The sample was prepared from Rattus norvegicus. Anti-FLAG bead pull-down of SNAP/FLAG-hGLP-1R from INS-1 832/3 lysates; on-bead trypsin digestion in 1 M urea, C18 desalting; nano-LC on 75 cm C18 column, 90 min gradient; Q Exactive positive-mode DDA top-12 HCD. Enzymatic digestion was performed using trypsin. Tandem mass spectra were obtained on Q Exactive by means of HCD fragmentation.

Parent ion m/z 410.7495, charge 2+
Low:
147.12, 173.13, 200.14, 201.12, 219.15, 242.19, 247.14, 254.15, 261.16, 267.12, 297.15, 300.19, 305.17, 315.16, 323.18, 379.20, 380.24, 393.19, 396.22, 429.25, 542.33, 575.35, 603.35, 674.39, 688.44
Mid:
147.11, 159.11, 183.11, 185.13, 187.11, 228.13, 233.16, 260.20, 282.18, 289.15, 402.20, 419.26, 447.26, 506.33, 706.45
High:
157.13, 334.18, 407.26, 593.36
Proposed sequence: NISVIFK - strong; or NISVFIK - very weak
The order of two neighbouring residues is in doubt.
Chemical formula: C39H65N9O10
Precursor error: -1.2 ppm
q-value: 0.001
Precursor neutral mass: 819.484 Da
Order not fixed by the main ion series: I5-F6
Ions assigned (top candidate):
- y(1) +K, 147.11
- y(3) +IF, 407.26
- y(4) +V, 506.33
- y(5) +S, 593.36
- y(6) +I, 706.45
- b(2) +NI, 228.13
- b(3) +S, 315.16
- b(6) +VIF, 674.39
- y(5)-H2O, 575.35
- y(6)-H2O, 688.44
- b(3)-H2O, 297.15
- b(4)-H2O, 396.22
- a(2), 200.14
- SV-CO internal, 159.11
- IS-CO internal, 173.13
- IS-H2O internal, 183.11
- SV internal, 187.11
- IS internal, 201.12
- IF-CO internal, 233.16
- IF internal, 261.16
- ISV-H2O internal, 282.18
- ISV internal, 300.19
- SVIF internal, 447.26